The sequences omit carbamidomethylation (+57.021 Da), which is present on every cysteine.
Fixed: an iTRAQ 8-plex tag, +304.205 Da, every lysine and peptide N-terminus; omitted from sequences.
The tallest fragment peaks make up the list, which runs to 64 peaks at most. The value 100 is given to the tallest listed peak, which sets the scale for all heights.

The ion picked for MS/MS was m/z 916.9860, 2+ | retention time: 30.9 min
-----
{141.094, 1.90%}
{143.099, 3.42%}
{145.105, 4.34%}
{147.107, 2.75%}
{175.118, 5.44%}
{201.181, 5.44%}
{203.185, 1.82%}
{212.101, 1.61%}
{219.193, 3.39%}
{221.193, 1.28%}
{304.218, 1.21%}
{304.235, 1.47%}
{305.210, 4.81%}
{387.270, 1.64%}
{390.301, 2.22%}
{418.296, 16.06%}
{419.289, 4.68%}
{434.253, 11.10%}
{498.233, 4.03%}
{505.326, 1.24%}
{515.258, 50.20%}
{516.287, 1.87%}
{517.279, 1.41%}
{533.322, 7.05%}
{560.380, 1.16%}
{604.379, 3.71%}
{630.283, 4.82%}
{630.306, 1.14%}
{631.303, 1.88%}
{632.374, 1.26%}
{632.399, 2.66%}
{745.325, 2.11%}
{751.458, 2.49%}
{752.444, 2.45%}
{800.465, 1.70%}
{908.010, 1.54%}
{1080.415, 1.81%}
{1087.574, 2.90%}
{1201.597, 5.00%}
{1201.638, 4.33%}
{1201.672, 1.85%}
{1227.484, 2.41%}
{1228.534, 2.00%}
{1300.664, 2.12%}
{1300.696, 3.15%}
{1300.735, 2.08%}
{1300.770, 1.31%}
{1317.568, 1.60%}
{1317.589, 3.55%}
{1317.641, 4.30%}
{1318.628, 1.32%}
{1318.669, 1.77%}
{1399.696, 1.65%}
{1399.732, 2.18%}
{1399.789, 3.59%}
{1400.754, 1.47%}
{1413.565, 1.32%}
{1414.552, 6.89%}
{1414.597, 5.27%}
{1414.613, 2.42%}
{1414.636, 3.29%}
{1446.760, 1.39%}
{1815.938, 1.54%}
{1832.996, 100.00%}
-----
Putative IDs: {"EVVNSAENLGEVLR": "90%"}
Mods: only the fixed ones
Molecular formula: C71[13C]7H133N22[15N]O27
Calculated monoisotopic mass: 1831.9946 Da
Precursor error: -20.3 ppm
Backbone bonds with an ion: 7 of 13
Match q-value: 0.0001
Fragment annotation:
mz,ion
175.118,y1
387.270,y3
800.465,y7
1087.574,y10
1201.597,y11
1300.696,y12
1399.732,y13
434.253,b1
533.322,b2
632.399,b3
1446.760,b11
1300.664,b10-NH3
505.326,a2
908.010,parent-H2O^2+
1832.996,parent
305.210,whole tag
Probably co-isolated: IWFYGDDDPNER (2+), giving y4 515.258, y5 630.283, y9 1080.415, y10 1227.484, y11 1413.565

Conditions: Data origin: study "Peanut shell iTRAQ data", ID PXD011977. Organism(s): Arachis hypogaea. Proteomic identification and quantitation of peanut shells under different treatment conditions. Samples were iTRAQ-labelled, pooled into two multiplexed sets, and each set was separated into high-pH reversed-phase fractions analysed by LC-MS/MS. Digestion was done with trypsin. Instrument for these spectra: TripleTOF 5600.